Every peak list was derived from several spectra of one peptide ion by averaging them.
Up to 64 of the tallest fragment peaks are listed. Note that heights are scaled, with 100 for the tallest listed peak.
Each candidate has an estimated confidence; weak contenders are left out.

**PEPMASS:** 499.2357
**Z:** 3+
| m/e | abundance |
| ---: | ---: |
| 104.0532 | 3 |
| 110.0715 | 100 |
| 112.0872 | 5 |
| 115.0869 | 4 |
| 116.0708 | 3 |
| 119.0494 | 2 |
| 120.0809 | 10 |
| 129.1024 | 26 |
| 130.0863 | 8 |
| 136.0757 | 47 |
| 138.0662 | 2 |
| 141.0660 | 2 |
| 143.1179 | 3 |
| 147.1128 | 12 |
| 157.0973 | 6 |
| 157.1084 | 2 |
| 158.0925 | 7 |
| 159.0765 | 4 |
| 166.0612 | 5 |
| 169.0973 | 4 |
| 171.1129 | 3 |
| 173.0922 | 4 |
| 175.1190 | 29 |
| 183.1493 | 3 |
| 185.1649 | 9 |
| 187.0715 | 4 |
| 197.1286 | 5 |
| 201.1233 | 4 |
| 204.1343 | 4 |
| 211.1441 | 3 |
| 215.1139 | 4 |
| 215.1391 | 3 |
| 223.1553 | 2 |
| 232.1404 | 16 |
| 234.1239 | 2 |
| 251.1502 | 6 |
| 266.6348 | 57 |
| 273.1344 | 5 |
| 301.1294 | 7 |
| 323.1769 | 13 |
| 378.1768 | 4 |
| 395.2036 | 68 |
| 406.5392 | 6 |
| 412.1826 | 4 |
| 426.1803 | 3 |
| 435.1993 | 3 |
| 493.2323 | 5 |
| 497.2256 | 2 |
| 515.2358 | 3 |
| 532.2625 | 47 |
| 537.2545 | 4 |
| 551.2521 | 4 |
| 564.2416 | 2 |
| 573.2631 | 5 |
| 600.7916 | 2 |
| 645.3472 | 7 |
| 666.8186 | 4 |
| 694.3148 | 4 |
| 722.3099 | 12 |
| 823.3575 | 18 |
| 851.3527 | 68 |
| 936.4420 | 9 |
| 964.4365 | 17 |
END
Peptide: YDRETGEIHYGR [0.99]
Intensity explained: 81%; Organism: Escherichia coli
Matched peaks: 110.0715: H immonium | 112.0872: R-NH3 immonium | 136.0757: Y immonium | 141.0660: internal TG-H2O | 157.1084: y1-H2O | 158.0925: y1-NH3 | 159.0765: internal TG | 175.1190: y1 | 187.0715: internal GE | 215.1139: y2-NH3 | 223.1553: internal IH-CO | 232.1404: y2 | 251.1502: internal IH | 266.6348: y4 2+ | 273.1344: internal HY-CO | 301.1294: internal HY | 323.1769: y5 2+ | 378.1768: y3-NH3 | 395.2036: y3 | 406.5392: y10 3+ | 426.1803: b7 2+ | 435.1993: b3 | 493.2323: parent-H2O 3+ | 515.2358: y4-NH3 | 532.2625: y4 | 551.2521: b9 2+ | 564.2416: b4 | 600.7916: y10-NH3 2+ | 645.3472: y5 | 666.8186: y11 2+ | 694.3148: a6 | 722.3099: b6 | 823.3575: a7 | 851.3527: b7 | 936.4420: a8 | 964.4365: b8

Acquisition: Biological source: Escherichia coli. Note that fragmentation was by HCD.